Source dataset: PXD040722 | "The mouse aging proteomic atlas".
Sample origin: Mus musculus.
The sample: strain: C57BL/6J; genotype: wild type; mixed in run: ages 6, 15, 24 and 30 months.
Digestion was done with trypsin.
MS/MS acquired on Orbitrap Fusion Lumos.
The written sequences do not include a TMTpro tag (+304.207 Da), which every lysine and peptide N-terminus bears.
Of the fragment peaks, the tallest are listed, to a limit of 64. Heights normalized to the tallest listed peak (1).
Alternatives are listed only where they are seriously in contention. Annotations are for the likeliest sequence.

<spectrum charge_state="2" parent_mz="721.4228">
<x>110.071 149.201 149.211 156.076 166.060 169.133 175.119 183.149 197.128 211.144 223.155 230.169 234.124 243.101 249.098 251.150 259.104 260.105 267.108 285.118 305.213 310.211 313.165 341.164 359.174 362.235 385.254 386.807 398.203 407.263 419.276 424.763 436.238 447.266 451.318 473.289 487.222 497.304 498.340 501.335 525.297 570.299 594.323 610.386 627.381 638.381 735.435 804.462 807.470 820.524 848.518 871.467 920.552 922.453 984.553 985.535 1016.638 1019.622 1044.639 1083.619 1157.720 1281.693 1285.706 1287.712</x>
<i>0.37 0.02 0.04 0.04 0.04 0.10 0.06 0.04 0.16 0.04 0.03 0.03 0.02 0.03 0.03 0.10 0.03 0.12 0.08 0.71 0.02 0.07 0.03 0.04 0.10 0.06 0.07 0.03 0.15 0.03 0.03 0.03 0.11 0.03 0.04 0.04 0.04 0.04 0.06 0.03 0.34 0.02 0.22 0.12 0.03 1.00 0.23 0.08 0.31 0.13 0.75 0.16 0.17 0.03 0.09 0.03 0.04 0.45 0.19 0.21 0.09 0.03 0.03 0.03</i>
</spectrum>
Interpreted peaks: imm H at 110.071 | PV-CO internal at 169.133 | IP-CO internal at 183.149 | PV internal at 197.128 | IP internal at 211.144 | IH-CO internal at 223.155 | IH internal at 251.150 | y2-H2O at 267.108 | y2 at 285.118 | intact tag at 305.213 | IPV internal at 310.211 | b1 at 362.235 | y3 at 398.203 | PIPV internal at 407.263 | a2 at 497.304 | b2 at 525.297 | y5 at 594.323 | a3 at 610.386 | b3 at 638.381 | b4 at 735.435 | y7 at 804.462 | a5 at 820.524 | b5 at 848.518 | a7 at 1016.638 | b7 at 1044.639 | b8 at 1157.720
Candidate: GYIPIPVIHE 50%; else GYIPIPVLHE 50%
Neutral mass: 1440.831 Da